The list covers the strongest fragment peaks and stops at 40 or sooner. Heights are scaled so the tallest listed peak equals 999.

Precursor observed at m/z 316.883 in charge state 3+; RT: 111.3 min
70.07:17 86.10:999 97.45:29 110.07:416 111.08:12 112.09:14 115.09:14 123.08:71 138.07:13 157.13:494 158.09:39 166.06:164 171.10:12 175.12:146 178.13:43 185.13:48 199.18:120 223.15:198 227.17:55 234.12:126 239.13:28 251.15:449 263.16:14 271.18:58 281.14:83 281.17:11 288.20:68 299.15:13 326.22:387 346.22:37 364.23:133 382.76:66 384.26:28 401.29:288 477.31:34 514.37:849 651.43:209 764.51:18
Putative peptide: ALLHLLLR 99%
PTMs: none
Monoisotopic mass: 947.6280 Da
Matched intensity: 88%
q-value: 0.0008
Cleavage: one end was not made by the enzyme
Annotation: imm L/I = 86.10, imm H = 110.07, imm R-NH3 = 112.09, a2 = 157.13, y1-NH3 = 158.09, y1 = 175.12, b2 = 185.13, LL-CO internal = 199.18, LH-CO internal = 223.15, LL internal = 227.17, LH internal = 251.15, y2-NH3 = 271.18, y2 = 288.20, y5++ = 326.22, LLH internal = 364.23, y6++ = 382.76, y3-NH3 = 384.26, y3 = 401.29, LLHL internal = 477.31, y4 = 514.37, y5 = 651.43, y6 = 764.51

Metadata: Protein cleavage by trypsin. Data acquired on Q Exactive Plus.